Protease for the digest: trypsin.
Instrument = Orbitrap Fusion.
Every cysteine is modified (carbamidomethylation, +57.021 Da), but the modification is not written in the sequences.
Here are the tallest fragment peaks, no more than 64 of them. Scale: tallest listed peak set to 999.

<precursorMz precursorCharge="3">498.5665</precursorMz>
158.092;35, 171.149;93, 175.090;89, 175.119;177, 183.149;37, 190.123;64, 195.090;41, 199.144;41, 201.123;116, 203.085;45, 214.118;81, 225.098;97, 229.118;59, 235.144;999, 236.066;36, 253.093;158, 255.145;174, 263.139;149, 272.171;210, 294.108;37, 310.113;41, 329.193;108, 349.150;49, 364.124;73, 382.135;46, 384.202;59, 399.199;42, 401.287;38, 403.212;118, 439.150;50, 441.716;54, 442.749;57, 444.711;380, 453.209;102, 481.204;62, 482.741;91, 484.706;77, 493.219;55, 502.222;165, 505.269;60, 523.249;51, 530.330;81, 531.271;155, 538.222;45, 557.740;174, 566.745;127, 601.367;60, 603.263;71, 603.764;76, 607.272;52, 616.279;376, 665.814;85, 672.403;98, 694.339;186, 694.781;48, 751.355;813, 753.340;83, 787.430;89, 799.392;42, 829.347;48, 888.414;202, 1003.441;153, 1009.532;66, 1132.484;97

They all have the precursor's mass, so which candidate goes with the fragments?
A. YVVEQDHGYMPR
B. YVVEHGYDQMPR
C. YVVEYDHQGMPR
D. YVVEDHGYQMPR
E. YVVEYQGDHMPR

YVVEDHGYQMPR, choice D.

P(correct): 0.99
Assigned peaks: 158.09 = y1-NH3+, 171.15 = internal-VV-CO, 175.12 = y1+, 199.14 = internal-VV, 201.12 = internal-VE-CO, 225.10 = internal-DH-CO, 229.12 = internal-VE, 235.14 = a2+, 253.09 = internal-DH, 255.15 = y2-NH3+, 263.14 = b2+, 272.17 = y2+, 310.11 = internal-DHG, 349.15 = internal-GYQ, 364.12 = internal-EDH-H2O, 382.14 = internal-EDH, 403.21 = y3+, 444.71 = y7++, 481.20 = internal-VEDH, 493.22 = y8-H2O++, 502.22 = y8++, 531.27 = y4+, 557.74 = y9-H2O++, 566.75 = y9++, 607.27 = y10-H2O++, 616.28 = y10++, 665.81 = y11++, 694.34 = y5+, 751.36 = y6+, 888.41 = y7+, 1003.44 = y8+, 1132.48 = y9+